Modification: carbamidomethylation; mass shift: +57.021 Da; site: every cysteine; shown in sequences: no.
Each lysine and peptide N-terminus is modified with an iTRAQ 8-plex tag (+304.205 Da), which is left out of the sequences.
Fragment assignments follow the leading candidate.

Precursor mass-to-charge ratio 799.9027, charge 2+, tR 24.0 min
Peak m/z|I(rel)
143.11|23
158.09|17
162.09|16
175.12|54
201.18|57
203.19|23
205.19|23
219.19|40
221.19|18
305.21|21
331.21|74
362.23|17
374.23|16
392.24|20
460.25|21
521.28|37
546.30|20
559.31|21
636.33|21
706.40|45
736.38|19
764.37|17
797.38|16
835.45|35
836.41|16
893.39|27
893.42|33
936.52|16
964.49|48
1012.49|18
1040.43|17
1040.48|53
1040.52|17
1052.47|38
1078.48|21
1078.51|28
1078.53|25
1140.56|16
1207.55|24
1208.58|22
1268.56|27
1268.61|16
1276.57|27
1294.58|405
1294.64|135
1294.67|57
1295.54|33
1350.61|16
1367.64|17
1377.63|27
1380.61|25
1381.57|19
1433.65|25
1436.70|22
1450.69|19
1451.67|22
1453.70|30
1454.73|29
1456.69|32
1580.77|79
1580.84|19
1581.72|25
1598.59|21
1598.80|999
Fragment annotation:
m/z 175.12: y_1 +R
m/z 331.21: y_3 +VG
m/z 460.25: y_4 +E
m/z 559.31: y_5 +V
m/z 706.40: y_6 +F
m/z 835.45: y_7 +E
m/z 964.49: y_8 +E
m/z 1078.51: y_9 +N
m/z 1207.55: y_10 +E
m/z 392.24: b_1 +S
m/z 521.28: b_2 +E
m/z 764.37: b_4 +NE
m/z 893.42: b_5 +E
m/z 1040.48: b_6 +F
m/z 1268.61: b_8 +VE
m/z 1367.64: b_9 +V
m/z 158.09: y_1-NH3
m/z 736.38: a_4
m/z 1012.49: a_6
Peptide call: SENEEFVEVGR [fairly confident, 90%]
Monoisotopic mass: 1597.7891 Da | Backbone bonds with an ion: 10 of 10 | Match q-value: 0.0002 | Taxon: Felis catus | Measured neutral mass: 1597.791 Da | Stretches of unproven order: none

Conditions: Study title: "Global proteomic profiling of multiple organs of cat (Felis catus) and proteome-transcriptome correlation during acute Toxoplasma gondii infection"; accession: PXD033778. The origin of the sample is Felis catus. The sample: time: 7 days post-infection. Digestion was done with trypsin. MS/MS acquired on TripleTOF 5600.